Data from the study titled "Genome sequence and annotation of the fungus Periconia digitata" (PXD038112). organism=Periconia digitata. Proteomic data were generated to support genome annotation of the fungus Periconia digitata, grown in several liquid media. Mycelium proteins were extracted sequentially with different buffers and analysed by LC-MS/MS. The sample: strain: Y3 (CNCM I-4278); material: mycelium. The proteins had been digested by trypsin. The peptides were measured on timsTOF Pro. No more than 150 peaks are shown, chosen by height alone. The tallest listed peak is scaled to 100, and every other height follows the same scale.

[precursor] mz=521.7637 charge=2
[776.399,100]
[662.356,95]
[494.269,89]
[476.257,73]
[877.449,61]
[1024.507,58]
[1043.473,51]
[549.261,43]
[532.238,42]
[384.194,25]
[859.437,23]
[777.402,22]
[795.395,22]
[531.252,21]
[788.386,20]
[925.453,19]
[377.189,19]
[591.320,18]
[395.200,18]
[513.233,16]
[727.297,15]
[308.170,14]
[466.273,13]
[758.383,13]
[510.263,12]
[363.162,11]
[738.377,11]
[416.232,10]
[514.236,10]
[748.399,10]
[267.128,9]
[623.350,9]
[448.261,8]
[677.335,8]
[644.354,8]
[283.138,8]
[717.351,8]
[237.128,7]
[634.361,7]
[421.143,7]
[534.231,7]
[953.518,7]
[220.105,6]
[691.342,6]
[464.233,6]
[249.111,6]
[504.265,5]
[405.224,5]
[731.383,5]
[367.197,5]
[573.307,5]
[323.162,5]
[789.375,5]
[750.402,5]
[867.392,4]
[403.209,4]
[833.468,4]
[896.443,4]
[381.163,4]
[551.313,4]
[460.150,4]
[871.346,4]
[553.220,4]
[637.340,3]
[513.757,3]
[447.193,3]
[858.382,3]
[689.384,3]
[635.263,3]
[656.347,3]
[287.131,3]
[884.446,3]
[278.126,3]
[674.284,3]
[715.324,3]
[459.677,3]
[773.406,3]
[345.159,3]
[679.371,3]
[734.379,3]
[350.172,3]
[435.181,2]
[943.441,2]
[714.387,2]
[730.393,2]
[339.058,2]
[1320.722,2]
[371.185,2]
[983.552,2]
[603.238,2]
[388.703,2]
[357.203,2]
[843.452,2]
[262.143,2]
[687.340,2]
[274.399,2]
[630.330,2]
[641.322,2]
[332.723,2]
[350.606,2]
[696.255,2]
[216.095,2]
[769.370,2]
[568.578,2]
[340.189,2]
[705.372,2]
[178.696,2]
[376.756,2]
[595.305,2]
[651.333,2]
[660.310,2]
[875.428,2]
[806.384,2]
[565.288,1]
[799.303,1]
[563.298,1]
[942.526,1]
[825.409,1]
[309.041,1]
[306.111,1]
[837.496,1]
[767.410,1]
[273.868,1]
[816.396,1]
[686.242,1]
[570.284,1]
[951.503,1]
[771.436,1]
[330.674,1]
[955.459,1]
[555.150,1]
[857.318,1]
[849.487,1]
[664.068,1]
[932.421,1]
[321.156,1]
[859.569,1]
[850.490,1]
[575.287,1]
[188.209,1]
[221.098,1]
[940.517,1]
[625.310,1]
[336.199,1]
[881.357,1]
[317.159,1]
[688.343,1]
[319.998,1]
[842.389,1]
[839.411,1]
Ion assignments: internal NT (216.095) | internal PAN (283.138) | internal ANT (287.131) | b3 (308.170) | y3-H2O (363.162) | b4-H2O (377.189) | b8^2 (388.703) | b4 (395.200) | y4-NH3 (435.181) | a5 (466.273) | b5-H2O (476.257) | b5 (494.269) | y5-H2O (531.252) | y5-NH3 (532.238) | y5 (549.261) | b6-H2O (573.307) | b6 (591.320) | a7 (634.361) | b7 (662.356) | y7-H2O (717.351) | a8 (748.399) | b8-H2O (758.383) | b8 (776.399) | b8+i (777.402) | y8-H2O (788.386) | y8-NH3 (789.375) | b9-H2O (859.437) | b9 (877.449) | y9-H2O (925.453)
Sequence: VHASVPANTF, 99%
Mods: none; Chemical formula: C47H71N13O14; Calculated mass: 1041.5243 Da; Bonds covered: 7 of 9; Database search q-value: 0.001; Measured neutral mass: 1041.513 Da; Peptide ends: one end was not made by the enzyme; Order not fixed by the main ion series: V1-A3